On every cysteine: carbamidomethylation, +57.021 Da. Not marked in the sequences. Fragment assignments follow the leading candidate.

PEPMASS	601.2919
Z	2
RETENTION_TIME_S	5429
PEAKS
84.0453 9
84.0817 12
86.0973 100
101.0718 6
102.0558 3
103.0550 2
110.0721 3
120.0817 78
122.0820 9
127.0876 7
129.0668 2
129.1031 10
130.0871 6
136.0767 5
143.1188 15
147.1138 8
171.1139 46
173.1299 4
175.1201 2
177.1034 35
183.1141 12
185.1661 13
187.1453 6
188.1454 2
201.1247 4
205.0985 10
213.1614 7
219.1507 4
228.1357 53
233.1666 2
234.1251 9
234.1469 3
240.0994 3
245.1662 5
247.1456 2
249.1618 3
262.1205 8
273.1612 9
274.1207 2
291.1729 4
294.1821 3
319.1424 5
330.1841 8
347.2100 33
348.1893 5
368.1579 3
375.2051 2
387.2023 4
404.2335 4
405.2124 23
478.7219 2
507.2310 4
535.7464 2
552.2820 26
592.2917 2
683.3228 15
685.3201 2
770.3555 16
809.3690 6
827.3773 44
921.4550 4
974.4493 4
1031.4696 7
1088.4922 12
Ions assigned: 84.08 [immonium K-17], 86.10 [immonium L/I], 120.08 [immonium F], 129.10 [y1-18], 130.09 [y1-17], 143.12 [a2], 147.11 [y1], 171.11 [b2], 177.10 [internal-GF-28], 205.10 [internal-GF], 228.14 [b3], 234.15 [y2], 262.12 [internal-GGF], 273.16 [y3-18], 319.14 [internal-GGFG], 347.21 [a4], 348.19 [y4], 375.21 [b4], 387.20 [y5-18], 405.21 [y5], 478.72 [y10-18(2+)], 507.23 [y11-18(2+)], 535.75 [y12-18(2+)], 552.28 [y6], 592.29 [p-18(2+)], 683.32 [y7], 770.36 [y8], 809.37 [y9-18], 827.38 [y9], 974.45 [y10], 1031.47 [y11], 1088.49 [y12]
ID: LGGFGSMFGGGSK
Posterior probability: 99%
PTMs: none | Error: +7.9 ppm | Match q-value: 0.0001 | Neutral mass: 1200.569 Da

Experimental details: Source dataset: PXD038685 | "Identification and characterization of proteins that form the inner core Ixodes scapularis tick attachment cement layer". The study's record names Ixodes scapularis and Oryctolagus cuniculus. Sample conditions: extract: urea protein extract, trypsin digest. The enzyme used for digestion was trypsin. For these measurements the instrument was Q Exactive HF.